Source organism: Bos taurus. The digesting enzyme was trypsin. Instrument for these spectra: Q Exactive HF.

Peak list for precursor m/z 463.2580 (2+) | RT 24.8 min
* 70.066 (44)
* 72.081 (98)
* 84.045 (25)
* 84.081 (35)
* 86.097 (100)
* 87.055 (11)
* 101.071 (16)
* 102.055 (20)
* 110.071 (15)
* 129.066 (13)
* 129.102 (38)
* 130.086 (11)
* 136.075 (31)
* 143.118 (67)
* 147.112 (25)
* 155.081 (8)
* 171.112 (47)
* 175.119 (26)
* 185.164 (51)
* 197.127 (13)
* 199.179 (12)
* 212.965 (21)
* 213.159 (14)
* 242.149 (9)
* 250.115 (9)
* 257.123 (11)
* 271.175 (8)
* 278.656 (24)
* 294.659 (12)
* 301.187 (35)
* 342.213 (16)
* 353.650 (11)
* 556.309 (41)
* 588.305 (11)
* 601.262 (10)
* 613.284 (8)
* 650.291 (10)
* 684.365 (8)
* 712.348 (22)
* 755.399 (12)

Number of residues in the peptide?
11 residues long.

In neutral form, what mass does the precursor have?
924.501 Da, obtained as 2 × (m/z − 1.00728).

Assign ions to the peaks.
y1 (147.11); y3 (301.19); y6 (556.31); y6 2+ (278.66); y8 (684.37); y9 (755.40); b2 (171.11); b3 (242.15); y1-H2O (129.10); y1-NH3 (130.09); a2 (143.12); internal AG-CO (101.07); internal AG (129.07); internal PG (155.08); immonium P (70.07); immonium K-NH3 (84.08); immonium L/I (86.10)

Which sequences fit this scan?
  GLAGAPASPGK (confidence 0.99)

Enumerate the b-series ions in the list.
b2 and b3.

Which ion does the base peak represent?
m/z 86.097 is assigned as immonium L/I, that is, the immonium ion of leucine or isoleucine.